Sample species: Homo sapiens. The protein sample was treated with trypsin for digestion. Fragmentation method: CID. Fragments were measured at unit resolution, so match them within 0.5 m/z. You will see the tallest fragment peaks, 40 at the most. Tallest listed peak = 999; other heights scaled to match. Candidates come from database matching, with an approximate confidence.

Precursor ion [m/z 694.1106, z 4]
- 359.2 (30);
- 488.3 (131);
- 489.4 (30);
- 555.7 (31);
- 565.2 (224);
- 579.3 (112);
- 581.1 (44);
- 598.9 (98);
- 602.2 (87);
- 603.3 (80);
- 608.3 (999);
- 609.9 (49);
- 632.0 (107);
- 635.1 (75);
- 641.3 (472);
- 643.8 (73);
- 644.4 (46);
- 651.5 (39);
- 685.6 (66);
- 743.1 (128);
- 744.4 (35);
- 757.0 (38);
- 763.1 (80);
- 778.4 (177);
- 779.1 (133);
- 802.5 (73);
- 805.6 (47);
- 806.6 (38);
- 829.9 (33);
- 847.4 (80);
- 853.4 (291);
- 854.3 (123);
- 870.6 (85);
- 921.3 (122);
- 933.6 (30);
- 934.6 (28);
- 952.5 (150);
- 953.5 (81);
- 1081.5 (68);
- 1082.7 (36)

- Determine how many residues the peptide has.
  22 residues long.

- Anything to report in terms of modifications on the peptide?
  Yes, the peptide has a TMT 6/10/11-plex tag on the N-terminus.

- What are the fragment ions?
  - 608.3: b14 3+
- 641.3: b15 3+
- 853.4: y7
- 565.2: b13 3+
- 778.4: b12 2+
- 952.5: y8
- 488.3: y4
- 743.1: b11 2+
- 854.3: y7 iso1
- 921.3: y16 2+
- 579.3: b3
- 870.6: y15 2+
- 953.5: y8 iso1
- 643.8: b9 2+
- 1081.5: y9
- 609.9: y10 2+
- 805.6: b5
- 1082.7: y9 iso1
- 489.4: y4 iso1
- 933.6: b6
- 359.2: y3

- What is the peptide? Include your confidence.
  [+229.1629]-FMALLQTHDVVAHEVYSDEALR (99%)